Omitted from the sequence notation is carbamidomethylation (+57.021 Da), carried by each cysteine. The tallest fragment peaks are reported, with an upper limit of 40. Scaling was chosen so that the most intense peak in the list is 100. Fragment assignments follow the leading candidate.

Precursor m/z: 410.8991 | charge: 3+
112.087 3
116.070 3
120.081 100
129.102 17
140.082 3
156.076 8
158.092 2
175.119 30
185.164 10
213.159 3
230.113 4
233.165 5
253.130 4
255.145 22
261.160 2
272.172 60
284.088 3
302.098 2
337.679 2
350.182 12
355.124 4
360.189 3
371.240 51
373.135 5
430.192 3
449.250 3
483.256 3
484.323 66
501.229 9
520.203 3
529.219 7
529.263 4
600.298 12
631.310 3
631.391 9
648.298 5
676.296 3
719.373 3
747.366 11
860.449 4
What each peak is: 175.119 (y1 +R), 272.172 (y2 +P), 371.240 (y3 +V), 484.323 (y4 +L), 631.391 (y5 +F), 529.263 (b5), 600.298 (b6 +A), 747.366 (b7 +F), 860.449 (b8 +L), 158.092 (y1-NH3), 255.145 (y2-NH3), 719.373 (a7), 185.164 (int(LV-CO)), 213.159 (int(LV)), 233.165 (int(FL-CO)), 261.160 (int(FL)), 284.088 (int(EGD-H2O)), 302.098 (int(EGD)), 373.135 (int(EGDA)), 430.192 (int(KEGD)), 112.087 (imm R-NH3), 120.081 (imm F)
Ranking: {"VKEGDAFLVPR": "99%"}
Theoretical neutral mass: 1229.6768 Da
Matched intensity: 81%
Bonds covered: 6 of 10
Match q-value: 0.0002
Observed mass: 1229.675 Da

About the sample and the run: Recorded for this sample: organism: Glycine max; material: soybean protein isolate; extract: alkaline extraction, acid precipitation, soluble at pH 7.2, ultrafiltration 3 kDa. Proteins were subjected to digestion with trypsin. Instrument: Orbitrap Exploris 480; fragmentation: HCD.